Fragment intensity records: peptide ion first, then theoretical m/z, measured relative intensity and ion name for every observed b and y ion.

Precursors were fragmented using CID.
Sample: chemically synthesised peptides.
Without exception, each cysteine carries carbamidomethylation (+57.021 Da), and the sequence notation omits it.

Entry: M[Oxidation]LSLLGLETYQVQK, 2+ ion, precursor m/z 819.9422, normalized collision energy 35
{261.13, 8} b2
{275.17, 3} y2
{348.16, 3} b3
{374.24, 9} y3
{448.23, 1} y7²⁺
{461.24, 7} b4
{502.30, 11} y4
{574.33, 23} b5
{589.82, 1} y10²⁺
{631.35, 5} b6
{665.36, 15} y5
{689.88, 1} y12²⁺
{744.43, 15} b7
{746.42, 1} y13²⁺
{766.41, 21} y6
{873.48, 8} b8
{895.45, 43} y7
{974.52, 7} b9
{1008.54, 15} y8
{1065.56, 100} y9
{1137.59, 7} b10
{1178.64, 31} y10
{1265.64, 9} b11
{1291.73, 10} y11
{1364.71, 9} b12
{1378.76, 14} y12
{1491.84, 1} y13
{1492.77, 8} b13

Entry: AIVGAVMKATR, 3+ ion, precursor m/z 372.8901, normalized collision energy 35
{174.11, 1} y3²⁺
{175.12, 1} y1
{185.13, 8} b2
{238.15, 1} y4²⁺
{276.17, 1} y2
{284.20, 1} b3
{303.67, 1} y5²⁺
{341.22, 1} b4
{347.20, 1} y3
{385.73, 1} b8²⁺
{388.73, 1} y7²⁺
{412.26, 1} b5
{417.24, 9} y8²⁺
{421.25, 1} b9²⁺
{466.77, 100} y9²⁺
{471.78, 1} b10²⁺
{475.30, 1} y4
{511.32, 1} b6
{523.31, 1} y10²⁺
{606.34, 1} y5
{642.36, 1} b7
{705.41, 1} y6
{770.46, 1} b8
{776.44, 1} y7

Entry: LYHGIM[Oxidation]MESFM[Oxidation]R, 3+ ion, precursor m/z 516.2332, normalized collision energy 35
{175.12, 3} y1
{235.12, 3} y3²⁺
{236.12, 1} b4²⁺
{277.15, 1} b2
{278.63, 8} y4²⁺
{322.15, 6} y2
{343.15, 3} y5²⁺
{366.18, 17} b6²⁺
{408.67, 10} y6²⁺
{414.21, 5} b3
{431.70, 17} b7²⁺
{469.22, 22} y3
{471.24, 2} b4
{482.19, 44} y7²⁺
{496.22, 83} b8²⁺
{539.74, 12} b9²⁺
{556.25, 100} y4
{567.24, 1} y9²⁺
{584.32, 8} b5
{613.27, 3} b10²⁺
{635.77, 7} y10²⁺
{685.30, 22} y5
{717.30, 4} y11²⁺
{731.35, 19} b6
{816.34, 18} y6
{862.40, 7} b7
{963.37, 1} y7
{991.44, 4} b8
{1076.46, 1} y8
{1078.47, 1} b9
{1133.48, 1} y9
{1225.54, 1} b10

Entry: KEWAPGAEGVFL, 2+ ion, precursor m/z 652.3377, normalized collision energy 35
{258.14, 5} b2
{279.17, 47} y2
{335.17, 1} b6²⁺
{378.24, 1} y3
{435.21, 2} b8²⁺
{435.26, 2} y4
{444.22, 18} b3
{463.72, 1} b9²⁺
{513.26, 11} b10²⁺
{515.26, 100} b4
{564.30, 11} y5
{586.79, 68} b11²⁺
{612.31, 4} b5
{635.34, 4} y6
{669.34, 2} b6
{692.36, 2} y7
{740.37, 12} b7
{789.41, 91} y8
{860.45, 23} y9
{869.42, 11} b8
{926.44, 3} b9
{1025.51, 81} b10
{1046.53, 3} y10
{1172.57, 4} b11

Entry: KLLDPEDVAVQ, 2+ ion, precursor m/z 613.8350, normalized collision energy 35
{242.19, 1} b2
{246.14, 14} y2
{317.18, 9} y3
{355.27, 9} b3
{406.21, 1} b7²⁺
{416.25, 3} y4
{455.75, 1} b8²⁺
{470.30, 23} b4
{491.27, 13} b9²⁺
{531.28, 2} y5
{540.80, 50} b10²⁺
{567.35, 1} b5
{660.32, 1} y6
{696.39, 2} b6
{757.37, 20} y7
{811.42, 5} b7
{872.40, 8} y8
{910.49, 24} b8
{981.53, 36} b9
{985.48, 1} y9
{1080.59, 100} b10
{1098.57, 1} y10

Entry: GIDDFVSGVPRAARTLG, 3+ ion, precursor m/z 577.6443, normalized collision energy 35
{171.11, 2} b2
{189.12, 1} y2
{259.16, 1} y5²⁺
{286.14, 2} b3
{372.73, 1} y7²⁺
{401.17, 3} b4
{421.25, 22} y8²⁺
{446.27, 1} y4
{470.79, 9} y9²⁺
{499.30, 15} y10²⁺
{517.31, 1} y5
{542.81, 30} y11²⁺
{548.24, 9} b5
{572.29, 1} b11²⁺
{588.35, 1} y6
{592.35, 37} y12²⁺
{643.33, 1} b13²⁺
{647.30, 7} b6
{665.88, 17} y13²⁺
{721.38, 1} b14²⁺
{723.40, 18} y14²⁺
{734.34, 4} b7
{744.45, 1} y7
{771.90, 5} b15²⁺
{780.91, 100} y15²⁺
{791.36, 2} b8
{837.45, 1} y16²⁺
{841.50, 1} y8
{890.43, 5} b9
{940.57, 1} y9
{987.48, 1} b10
{1084.62, 1} y11
{1143.58, 1} b11

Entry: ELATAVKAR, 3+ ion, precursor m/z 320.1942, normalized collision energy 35
{175.12, 1} y1
{187.63, 1} y3²⁺
{237.16, 2} y4²⁺
{243.13, 1} b2
{246.16, 1} y2
{272.68, 18} y5²⁺
{314.17, 100} b3
{323.21, 10} y6²⁺
{357.21, 1} b7²⁺
{358.72, 27} y7²⁺
{374.25, 3} y3
{392.73, 1} b8²⁺
{415.22, 1} b4
{415.27, 1} y8²⁺
{473.32, 1} y4
{486.26, 1} b5
{544.36, 1} y5
{585.32, 1} b6

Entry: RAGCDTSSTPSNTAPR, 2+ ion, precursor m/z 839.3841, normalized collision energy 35
{272.17, 2} y2
{285.17, 1} b3
{343.21, 2} y3
{418.17, 1} b8²⁺
{422.22, 1} y8²⁺
{444.26, 3} y4
{445.20, 3} b4
{465.74, 1} y9²⁺
{509.25, 1} y10²⁺
{517.22, 1} b10²⁺
{558.30, 1} y5
{560.22, 68} b5
{617.29, 1} y12²⁺
{645.33, 1} y6
{661.27, 3} b6
{725.82, 2} y14²⁺
{742.38, 10} y7
{748.30, 4} b7
{752.33, 1} b15²⁺
{761.33, 1} y15²⁺
{843.43, 2} y8
{930.46, 4} y9
{936.38, 13} b9
{1017.50, 7} y10
{1033.44, 1} b10
{1118.54, 100} y11
{1120.47, 3} b11
{1233.57, 3} y12
{1234.51, 6} b12
{1335.56, 3} b13
{1393.60, 1} y13
{1406.60, 16} b14
{1450.62, 5} y14
{1503.65, 3} b15
{1521.66, 9} y15

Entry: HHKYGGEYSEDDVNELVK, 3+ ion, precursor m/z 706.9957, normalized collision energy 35
{202.11, 2} b3²⁺
{246.18, 6} y2
{275.13, 22} b2
{312.16, 5} b5²⁺
{351.21, 5} y6²⁺
{359.27, 10} y3
{403.22, 6} b3
{405.19, 19} b7²⁺
{408.73, 6} y7²⁺
{466.24, 8} y8²⁺
{486.72, 45} b8²⁺
{488.31, 54} y4
{530.24, 34} b9²⁺
{530.76, 34} y9²⁺
{566.28, 12} b4
{574.28, 15} y10²⁺
{594.76, 48} b10²⁺
{602.35, 54} y5
{623.30, 16} b5
{652.27, 81} b11²⁺
{655.81, 21} y11²⁺
{680.33, 72} b6
{701.42, 17} y6
{709.78, 2} b12²⁺
{720.33, 6} y12²⁺
{748.84, 3} y13²⁺
{759.32, 69} b13²⁺
{777.35, 10} y14²⁺
{809.37, 19} b7
{816.34, 70} b14²⁺
{816.45, 70} y7
{858.88, 21} y15²⁺
{880.86, 67} b15²⁺
{922.93, 82} y16²⁺
{931.47, 77} y8
{937.40, 38} b16²⁺
{972.43, 29} b8
{986.94, 100} b17²⁺
{991.46, 68} y17²⁺
{1059.46, 6} b9
{1060.52, 37} y9
{1147.55, 41} y10
{1188.51, 8} b10
{1303.53, 4} b11
{1310.61, 8} y11
{1418.56, 1} b12
{1496.68, 1} y13
{1517.63, 1} b13
{1553.70, 1} y14

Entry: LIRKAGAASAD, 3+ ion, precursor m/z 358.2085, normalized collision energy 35
{134.04, 8} y1
{192.14, 1} b3²⁺
{205.08, 1} y2
{227.18, 1} b2
{256.19, 1} b4²⁺
{292.11, 1} y3
{320.22, 1} b6²⁺
{345.67, 1} y8²⁺
{363.15, 1} y4
{383.28, 1} b3
{391.26, 1} b8²⁺
{423.73, 1} y9²⁺
{434.19, 1} y5
{434.77, 6} b9²⁺
{470.29, 100} b10²⁺
{480.27, 1} y10²⁺
{491.21, 1} y6
{511.37, 1} b4
{562.25, 1} y7
{582.41, 1} b5
{639.43, 1} b6
{710.47, 1} b7
{781.50, 1} b8

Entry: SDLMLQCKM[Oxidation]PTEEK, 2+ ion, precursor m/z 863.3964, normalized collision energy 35
{276.16, 16} y2
{316.15, 30} b3
{405.20, 7} y3
{447.19, 17} b4
{506.25, 7} y4
{560.27, 17} b5
{562.25, 1} b9²⁺
{603.30, 100} y5
{640.30, 31} y10²⁺
{661.30, 4} b11²⁺
{688.33, 19} b6
{705.82, 17} y11²⁺
{725.82, 4} b12²⁺
{750.33, 51} y6
{762.37, 95} y12²⁺
{790.34, 16} b13²⁺
{848.36, 19} b7
{878.43, 14} y7
{976.46, 16} b8
{1038.46, 47} y8
{1123.49, 46} b9
{1166.52, 41} y9
{1220.55, 1} b10
{1279.60, 26} y10
{1321.59, 2} b11
{1410.64, 3} y11
{1450.64, 29} b12
{1579.68, 18} b13

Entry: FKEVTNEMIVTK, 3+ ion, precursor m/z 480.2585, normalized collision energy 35
{138.59, 1} b2²⁺
{147.11, 6} y1
{174.12, 1} y3²⁺
{230.66, 11} y4²⁺
{248.16, 17} y2
{276.17, 12} b2
{296.18, 15} y5²⁺
{303.17, 11} b5²⁺
{347.23, 60} y3
{360.19, 11} b6²⁺
{360.70, 15} y6²⁺
{405.21, 4} b3
{424.71, 74} b7²⁺
{460.31, 100} y4
{468.25, 57} y8²⁺
{490.23, 8} b8²⁺
{504.28, 16} b4
{517.78, 4} y9²⁺
{546.77, 9} b9²⁺
{582.30, 15} y10²⁺
{591.35, 88} y5
{596.31, 13} b10²⁺
{605.33, 38} b5
{646.35, 17} y11²⁺
{646.83, 17} b11²⁺
{719.37, 12} b6
{720.40, 40} y6
{834.44, 10} y7
{848.41, 16} b7
{935.49, 1} y8
{979.46, 6} b8
{1034.56, 1} y9
{1092.54, 1} b9
{1163.60, 1} y10

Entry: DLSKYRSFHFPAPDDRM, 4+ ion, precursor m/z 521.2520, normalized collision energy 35
{150.06, 1} y1
{211.10, 1} y3²⁺
{229.12, 3} b2
{255.14, 1} b6³⁺
{284.15, 1} b7³⁺
{306.16, 2} y2
{316.15, 1} b3
{317.14, 24} y5²⁺
{333.17, 1} b8³⁺
{352.66, 1} y6²⁺
{362.50, 1} y9³⁺
{378.86, 1} b9³⁺
{382.21, 1} b6²⁺
{401.18, 15} y7²⁺
{421.19, 9} y3
{427.88, 11} b10³⁺
{440.53, 1} y11³⁺
{444.25, 1} b4
{460.23, 10} b11³⁺
{474.72, 33} y8²⁺
{483.91, 100} b12³⁺
{492.57, 5} y12³⁺
{499.26, 2} b8²⁺
{536.21, 6} y4
{543.25, 1} y9²⁺
{554.61, 11} b14³⁺
{567.79, 18} b9²⁺
{589.62, 1} y14³⁺
{592.95, 3} b15³⁺
{607.31, 1} b5
{633.27, 59} y5
{641.32, 71} b10²⁺
{644.98, 4} b16³⁺
{656.32, 1} y16³⁺
{660.30, 3} y11²⁺
{689.85, 2} b11²⁺
{704.30, 3} y6
{725.37, 43} b12²⁺
{738.35, 1} y12²⁺
{763.41, 1} b6
{801.36, 9} y7
{831.41, 1} b14²⁺
{850.44, 1} b7
{927.44, 1} y15²⁺
{948.42, 1} y8
{997.51, 1} b8
{1134.57, 1} b9